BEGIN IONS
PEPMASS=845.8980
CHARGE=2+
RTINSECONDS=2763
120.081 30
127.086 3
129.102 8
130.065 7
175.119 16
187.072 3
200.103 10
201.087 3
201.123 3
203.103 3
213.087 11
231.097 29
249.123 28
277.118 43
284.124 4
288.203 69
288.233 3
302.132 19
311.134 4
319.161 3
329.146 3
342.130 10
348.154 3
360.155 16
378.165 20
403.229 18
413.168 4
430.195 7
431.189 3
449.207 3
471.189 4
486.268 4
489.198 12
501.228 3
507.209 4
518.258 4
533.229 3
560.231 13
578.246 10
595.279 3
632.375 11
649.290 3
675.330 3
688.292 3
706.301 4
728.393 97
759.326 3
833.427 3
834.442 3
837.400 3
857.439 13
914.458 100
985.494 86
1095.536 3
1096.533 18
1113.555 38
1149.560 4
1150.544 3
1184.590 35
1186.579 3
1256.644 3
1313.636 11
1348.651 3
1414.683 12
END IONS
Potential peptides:
- FETEAQAGEPIDDIR - secure
Modified residues: none
Calculated mass: 1689.7846 Da
Error: -1.9 ppm
Backbone bonds with an ion: 12 of 14
Organism: Paracoccus denitrificans
Measured neutral mass: 1689.781 Da
Stretches of unproven order: F1-E2, P10-I11
Fragment ions: 120.081 = F immonium | 175.119 = y1 | 187.072 = internal GE | 200.103 = internal AQ | 201.087 = internal EA | 203.103 = internal ET-CO | 213.087 = internal ET-H2O | 231.097 = internal ET | 249.123 = a2 | 277.118 = b2 | 284.124 = internal GEP | 288.203 = y2 | 302.132 = internal TEA | 311.134 = internal EAQ-H2O | 329.146 = internal EAQ | 360.155 = b3-H2O | 378.165 = b3 | 403.229 = y3 | 430.195 = internal TEAQ | 489.198 = b4-H2O | 501.228 = y4-NH3 | 507.209 = b4 | 518.258 = y4 | 560.231 = b5-H2O | 578.246 = b5 | 688.292 = b6-H2O | 706.301 = b6 | 728.393 = y6 | 759.326 = b7-H2O | 857.439 = y7 | 914.458 = y8 | 985.494 = y9 | 1095.536 = y10-H2O | 1096.533 = y10-NH3 | 1113.555 = y10 | 1184.590 = y11 | 1313.636 = y12 | 1414.683 = y13

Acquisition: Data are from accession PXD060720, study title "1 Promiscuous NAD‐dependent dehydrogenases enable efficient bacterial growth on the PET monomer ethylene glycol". Taxonomy: Paracoccus denitrificans SD1. The sample: material: cells. The sample was digested using trypsin. Instrument = Orbitrap Exploris 480; fragmentation = HCD.